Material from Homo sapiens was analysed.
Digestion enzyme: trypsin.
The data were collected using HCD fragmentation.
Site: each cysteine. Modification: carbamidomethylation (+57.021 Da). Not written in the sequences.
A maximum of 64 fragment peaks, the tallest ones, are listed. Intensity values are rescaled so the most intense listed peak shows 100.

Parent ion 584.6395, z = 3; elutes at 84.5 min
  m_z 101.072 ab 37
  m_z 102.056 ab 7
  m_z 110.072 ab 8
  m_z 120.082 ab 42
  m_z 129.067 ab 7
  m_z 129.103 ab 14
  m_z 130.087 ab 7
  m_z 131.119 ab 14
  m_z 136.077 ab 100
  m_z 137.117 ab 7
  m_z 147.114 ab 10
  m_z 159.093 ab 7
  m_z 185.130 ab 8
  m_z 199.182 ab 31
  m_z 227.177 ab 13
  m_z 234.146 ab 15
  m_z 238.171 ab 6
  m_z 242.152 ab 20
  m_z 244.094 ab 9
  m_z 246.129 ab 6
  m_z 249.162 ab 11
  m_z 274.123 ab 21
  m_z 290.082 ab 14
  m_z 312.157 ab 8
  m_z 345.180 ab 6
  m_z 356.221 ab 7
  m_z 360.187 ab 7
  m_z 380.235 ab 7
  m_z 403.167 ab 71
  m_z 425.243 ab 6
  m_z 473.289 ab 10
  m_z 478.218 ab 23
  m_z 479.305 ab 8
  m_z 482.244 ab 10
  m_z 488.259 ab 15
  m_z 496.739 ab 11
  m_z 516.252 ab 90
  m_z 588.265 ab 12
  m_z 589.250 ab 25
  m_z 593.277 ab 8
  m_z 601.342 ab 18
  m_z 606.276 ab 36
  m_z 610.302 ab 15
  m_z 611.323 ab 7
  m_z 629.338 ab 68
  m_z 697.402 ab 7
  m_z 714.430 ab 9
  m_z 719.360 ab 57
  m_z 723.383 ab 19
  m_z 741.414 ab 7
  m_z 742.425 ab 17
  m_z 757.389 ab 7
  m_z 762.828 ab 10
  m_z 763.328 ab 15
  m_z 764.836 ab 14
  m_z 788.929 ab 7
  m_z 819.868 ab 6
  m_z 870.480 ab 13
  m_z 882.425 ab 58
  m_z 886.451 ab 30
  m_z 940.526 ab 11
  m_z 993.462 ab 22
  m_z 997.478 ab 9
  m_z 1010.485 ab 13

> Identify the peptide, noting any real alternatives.
1. ICEILLQYLQDESK (0.99)

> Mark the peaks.
147.114	y1
234.146	y2
478.218	y4
606.276	y5
719.360	y6
360.187	y6^2
882.425	y7
1010.485	y8
274.123	b2
403.167	b3
516.252	b4
629.338	b5
742.425	b6
870.480	b7
129.103	y1-H2O
130.087	y1-NH3
345.180	y3-H2O
588.265	y5-H2O
589.250	y5-NH3
993.462	y8-NH3
496.739	y8-H2O^2
611.323	b5-H2O
246.129	a2
488.259	a4
601.342	a5
714.430	a6
199.182	internal IL-CO
227.177	internal IL
242.152	internal LQ
244.094	internal QD
290.082	internal CE
356.221	internal EIL
101.072	imm. Q
102.056	imm. E
136.077	imm. Y